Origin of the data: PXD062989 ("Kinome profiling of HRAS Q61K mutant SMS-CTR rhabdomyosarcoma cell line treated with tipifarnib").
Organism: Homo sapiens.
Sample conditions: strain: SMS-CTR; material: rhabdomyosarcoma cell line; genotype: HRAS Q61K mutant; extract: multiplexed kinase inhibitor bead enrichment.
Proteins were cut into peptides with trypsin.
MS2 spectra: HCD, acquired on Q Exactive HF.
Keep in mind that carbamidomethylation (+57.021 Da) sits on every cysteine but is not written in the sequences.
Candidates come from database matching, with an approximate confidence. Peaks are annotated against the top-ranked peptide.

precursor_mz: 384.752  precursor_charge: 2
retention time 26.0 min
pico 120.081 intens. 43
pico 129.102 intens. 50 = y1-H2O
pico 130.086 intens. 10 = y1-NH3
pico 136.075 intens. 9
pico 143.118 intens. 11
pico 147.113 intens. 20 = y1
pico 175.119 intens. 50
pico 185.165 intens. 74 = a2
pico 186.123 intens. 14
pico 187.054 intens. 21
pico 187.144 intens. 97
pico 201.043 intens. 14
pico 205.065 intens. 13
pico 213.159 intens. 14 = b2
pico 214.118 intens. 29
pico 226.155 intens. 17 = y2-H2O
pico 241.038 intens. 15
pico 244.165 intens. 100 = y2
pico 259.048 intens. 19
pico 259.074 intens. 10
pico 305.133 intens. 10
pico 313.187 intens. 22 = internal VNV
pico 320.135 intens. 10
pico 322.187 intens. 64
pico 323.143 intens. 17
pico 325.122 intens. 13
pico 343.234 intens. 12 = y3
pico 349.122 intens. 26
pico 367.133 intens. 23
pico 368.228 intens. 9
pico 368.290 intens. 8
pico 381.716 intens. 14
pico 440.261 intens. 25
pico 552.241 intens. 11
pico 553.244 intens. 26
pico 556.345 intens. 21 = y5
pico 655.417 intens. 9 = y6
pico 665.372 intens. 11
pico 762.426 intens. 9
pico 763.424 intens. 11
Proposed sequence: LVNVVPK (confidence 98%)
Formula: C36H65N9O9; Explained intensity: 36%; Cleavages seen: 5 of 6; Taxon: Homo sapiens; Observed mass: 767.489 Da; Peptide ends: one end was not made by the enzyme